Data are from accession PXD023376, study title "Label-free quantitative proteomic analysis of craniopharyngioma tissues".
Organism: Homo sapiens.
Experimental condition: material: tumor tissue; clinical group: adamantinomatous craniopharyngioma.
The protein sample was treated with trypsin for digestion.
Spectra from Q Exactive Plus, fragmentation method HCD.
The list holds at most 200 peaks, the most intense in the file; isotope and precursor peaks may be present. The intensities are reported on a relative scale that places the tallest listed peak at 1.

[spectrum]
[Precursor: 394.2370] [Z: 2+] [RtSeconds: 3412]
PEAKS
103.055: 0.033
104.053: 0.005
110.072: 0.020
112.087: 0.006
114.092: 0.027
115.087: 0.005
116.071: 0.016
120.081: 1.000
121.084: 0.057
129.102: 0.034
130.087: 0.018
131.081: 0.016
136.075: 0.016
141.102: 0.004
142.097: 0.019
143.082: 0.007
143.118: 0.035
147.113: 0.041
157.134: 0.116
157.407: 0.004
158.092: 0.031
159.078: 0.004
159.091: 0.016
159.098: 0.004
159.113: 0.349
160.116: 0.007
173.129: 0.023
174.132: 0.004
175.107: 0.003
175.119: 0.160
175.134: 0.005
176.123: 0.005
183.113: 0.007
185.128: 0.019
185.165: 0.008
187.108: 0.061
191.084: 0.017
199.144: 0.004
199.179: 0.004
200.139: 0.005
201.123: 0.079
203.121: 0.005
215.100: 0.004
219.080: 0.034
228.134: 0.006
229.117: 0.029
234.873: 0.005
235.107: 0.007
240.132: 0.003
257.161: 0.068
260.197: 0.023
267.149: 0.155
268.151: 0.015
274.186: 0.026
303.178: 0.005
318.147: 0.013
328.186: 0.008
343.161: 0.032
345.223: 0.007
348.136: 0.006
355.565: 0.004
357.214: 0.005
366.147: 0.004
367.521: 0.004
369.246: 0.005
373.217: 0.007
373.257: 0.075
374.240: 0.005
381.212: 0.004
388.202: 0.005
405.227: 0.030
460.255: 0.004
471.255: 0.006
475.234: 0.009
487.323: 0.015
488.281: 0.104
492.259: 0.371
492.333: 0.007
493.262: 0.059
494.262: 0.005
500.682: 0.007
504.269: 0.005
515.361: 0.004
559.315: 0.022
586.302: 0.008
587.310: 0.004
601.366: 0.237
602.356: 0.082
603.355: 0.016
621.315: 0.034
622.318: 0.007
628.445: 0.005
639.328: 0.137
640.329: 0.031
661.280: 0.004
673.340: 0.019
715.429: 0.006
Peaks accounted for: 147.113 = y1 +K, 260.197 = y2 +L, 374.240 = y3 +N, 488.281 = y4 +N, 601.366 = y5 +L, 187.108 = b2 +SV, 129.102 = y1-H2O, 130.087 = y1-NH3, 357.214 = y3-NH3, 471.255 = y4-NH3, 159.113 = a2, 160.116 = a2 isotope
Sequence: SVLNNLK
Conf.: high
Could also be: n/a
Mods: none
From protein: General transcription factor IIE subunit 1 (GTF2E1, P29083)
Protein's organism: Homo sapiens
Residues whose order the peaks leave open: S1-V2